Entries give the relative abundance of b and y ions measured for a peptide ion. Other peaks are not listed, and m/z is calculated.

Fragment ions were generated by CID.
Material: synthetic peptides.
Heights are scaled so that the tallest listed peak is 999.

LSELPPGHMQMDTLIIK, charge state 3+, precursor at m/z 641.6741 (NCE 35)
187.144:1 <y3^2>, 201.123:15 <b2>, 260.197:1 <y2>, 294.210:1 <y5^2>, 330.166:58 <b3>, 373.281:1 <y3>,
416.222:8 <b8^2>, 417.244:1 <y7^2>, 443.250:90 <b4>, 481.273:3 <y8^2>, 481.742:3 <b9^2>, 486.365:1 <y4>,
540.303:5 <b5>, 545.771:3 <b10^2>, 546.793:2 <y9^2>, 587.413:9 <y5>, 611.291:8 <b11^2>, 615.323:5 <y10^2>,
637.356:1 <b6>, 668.805:2 <b12^2>, 692.360:45 <y12^2>, 694.377:3 <b7>, 702.440:3 <y6>, 719.329:1 <b13^2>,
740.886:999 <y13^2>, 775.871:2 <b14^2>, 797.428:153 <y14^2>, 831.436:3 <b8>, 832.413:3 <b15^2>, 833.480:4 <y7>,
861.950:210 <y15^2>, 888.955:4 <b16^2>, 905.466:71 <y16^2>, 961.539:2 <y8>, 962.476:2 <b9>, 1090.535:1 <b10>,
1092.579:2 <y9>, 1221.575:1 <b11>, 1229.638:1 <y10>, 1286.660:1 <y11>, 1383.712:1 <y12>, 1437.650:1 <b13>,
1663.818:1 <b15>

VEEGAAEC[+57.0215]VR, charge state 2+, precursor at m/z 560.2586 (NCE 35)
175.119:81 <y1>, 229.118:434 <b2>, 274.187:65 <y2>, 317.652:14 <y5^2>, 353.171:9 <y6^2>, 358.161:167 <b3>,
415.182:54 <b4>, 434.218:362 <y3>, 446.203:324 <y8^2>, 486.219:207 <b5>, 510.724:119 <y9^2>, 563.261:35 <y4>,
634.298:703 <y5>, 686.299:111 <b7>, 705.335:163 <y6>, 762.356:577 <y7>, 846.330:30 <b8>, 891.399:999 <y8>,
945.398:112 <b9>, 1020.441:27 <y9>

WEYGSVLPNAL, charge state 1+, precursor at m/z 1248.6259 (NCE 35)
414.235:320 <y4>, 479.193:71 <b3>, 527.319:482 <y5>, 536.214:65 <b4>, 623.246:13 <b5>, 626.387:35 <y6>,
713.419:26 <y7>, 722.314:119 <b6>, 770.441:68 <y8>, 835.398:999 <b7>, 932.451:36 <b8>, 933.504:302 <y9>,
1046.494:80 <b9>, 1062.547:7 <y10>, 1117.531:501 <b10>

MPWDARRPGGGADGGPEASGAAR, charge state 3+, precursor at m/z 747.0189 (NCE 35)
229.101:2 <b2>, 246.156:3 <y2>, 317.193:2 <y3>, 331.167:1 <y7^2>, 374.215:9 <y4>, 379.693:11 <y8^2>,
408.204:1 <y9^2>, 415.180:14 <b3>, 436.715:4 <y10^2>, 457.227:22 <b7^2>, 461.247:24 <y5>, 494.228:3 <y11^2>,
530.207:45 <b4>, 532.284:95 <y6>, 534.264:13 <b9^2>, 558.257:4 <y13^2>, 562.775:8 <b10^2>, 586.768:4 <y14^2>,
591.285:17 <b11^2>, 601.244:87 <b5>, 615.279:6 <y15^2>, 626.804:14 <b12^2>, 661.326:12 <y7>, 663.805:30 <y16^2>,
684.317:999 <b13^2>, 712.828:19 <b14^2>, 741.339:55 <b15^2>, 741.856:19 <y17^2>, 757.345:11 <b6>, 758.379:37 <y8>,
789.865:11 <b16^2>, 815.401:17 <y9>, 854.386:108 <b17^2>, 855.425:123 <y19^2>, 872.422:563 <y10>, 889.905:14 <b18^2>,
912.938:18 <y20^2>, 913.446:26 <b7>, 933.421:7 <b19^2>, 961.932:46 <b20^2>, 987.449:16 <y11>, 997.450:92 <b21^2>,
1010.499:8 <b8>, 1032.969:94 <b22^2>, 1054.505:7 <y22^2>, 1058.486:5 <y12>, 1067.520:4 <b9>, 1115.508:5 <y13>,
1124.542:2 <b10>, 1172.529:3 <y14>, 1181.563:3 <b11>, 1229.551:4 <y15>, 1252.600:1 <b12>, 1326.603:21 <y16>,
1367.627:5 <b13>, 1482.704:1 <y17>

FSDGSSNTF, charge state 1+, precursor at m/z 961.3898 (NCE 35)
350.135:6 <b3>, 381.177:56 <y3>, 407.156:31 <b4>, 468.209:60 <y4>, 494.188:125 <b5>, 555.241:68 <y5>,
581.220:165 <b6>, 612.262:124 <y6>, 695.263:557 <b7>, 727.289:356 <y7>, 796.311:999 <b8>, 814.321:119 <y8>

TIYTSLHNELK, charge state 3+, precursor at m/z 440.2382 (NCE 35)
147.113:14 <y1>, 215.139:999 <b2>, 252.145:1 <y4^2>, 260.197:190 <y2>, 320.674:20 <y5^2>, 377.216:17 <y6^2>,
378.202:45 <b3>, 389.239:6 <y3>, 420.732:98 <y7^2>, 465.738:13 <b8^2>, 471.256:215 <y8^2>, 479.250:15 <b4>,
503.282:35 <y4>, 566.282:4 <b5>, 586.801:6 <b10^2>, 609.330:119 <y10^2>, 640.341:39 <y5>, 679.366:1 <b6>,
753.425:12 <y6>, 840.457:63 <y7>, 930.468:1 <b8>, 941.505:5 <y8>, 1059.510:2 <b9>

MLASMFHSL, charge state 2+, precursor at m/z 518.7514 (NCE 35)
219.134:26 <y2>, 245.132:360 <b2>, 252.134:2 <y4^2>, 316.169:172 <b3>, 356.193:51 <y3>, 361.171:3 <y6^2>,
396.689:33 <y7^2>, 403.201:61 <b4>, 409.688:13 <b7^2>, 453.204:206 <b8^2>, 453.231:206 <y8^2>, 503.261:228 <y4>,
534.241:55 <b5>, 634.302:94 <y5>, 681.310:20 <b6>, 721.334:305 <y6>, 792.371:999 <y7>, 818.369:38 <b7>,
905.401:102 <b8>, 905.455:102 <y8>